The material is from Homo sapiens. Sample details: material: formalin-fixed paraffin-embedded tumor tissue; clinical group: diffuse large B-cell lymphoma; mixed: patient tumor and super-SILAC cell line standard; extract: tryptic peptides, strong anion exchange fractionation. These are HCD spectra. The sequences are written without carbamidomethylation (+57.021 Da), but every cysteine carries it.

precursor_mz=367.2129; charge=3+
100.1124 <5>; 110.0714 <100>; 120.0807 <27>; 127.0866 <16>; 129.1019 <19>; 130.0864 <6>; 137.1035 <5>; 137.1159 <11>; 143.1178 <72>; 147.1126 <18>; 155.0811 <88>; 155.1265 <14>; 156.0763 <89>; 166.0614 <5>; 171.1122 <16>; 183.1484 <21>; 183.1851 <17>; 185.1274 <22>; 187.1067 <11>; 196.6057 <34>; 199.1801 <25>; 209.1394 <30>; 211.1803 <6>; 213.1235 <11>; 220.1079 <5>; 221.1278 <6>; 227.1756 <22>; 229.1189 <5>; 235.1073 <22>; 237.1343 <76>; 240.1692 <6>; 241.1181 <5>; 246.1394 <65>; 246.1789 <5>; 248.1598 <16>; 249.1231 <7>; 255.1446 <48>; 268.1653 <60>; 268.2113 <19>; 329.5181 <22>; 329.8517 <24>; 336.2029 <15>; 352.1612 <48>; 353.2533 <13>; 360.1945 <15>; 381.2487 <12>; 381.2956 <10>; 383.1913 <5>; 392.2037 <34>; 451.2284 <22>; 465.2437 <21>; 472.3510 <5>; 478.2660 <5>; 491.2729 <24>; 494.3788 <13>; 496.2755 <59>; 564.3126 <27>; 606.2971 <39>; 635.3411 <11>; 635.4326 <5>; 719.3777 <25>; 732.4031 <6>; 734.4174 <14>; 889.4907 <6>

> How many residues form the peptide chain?
Number of residues: 10.

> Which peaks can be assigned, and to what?
156.0763 y1 +H, 255.1446 y2 +V, 392.2037 y3 +H, 196.6057 y3^2+, 491.2729 y4 +V, 246.1394 y4^2+, 606.2971 y5 +D, 719.3777 y6 +I, 360.1945 y6^2+, 889.4907 y8 +GL, 329.5181 y9^3+ +P, 268.1653 b3 +LPG, 381.2487 b4 +L, 237.1343 y2-18, 183.1484 a2, 240.1692 a3, 353.2533 a4, 336.2029 VHV internal, 352.1612 DVH internal, 451.2284 DVHV internal, 465.2437 IDVH internal, 496.2755 PGLID internal, 110.0714 immonium H, 329.8517 y9^3+ 13C

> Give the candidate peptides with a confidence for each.
1) LPGLIDVHVH	99%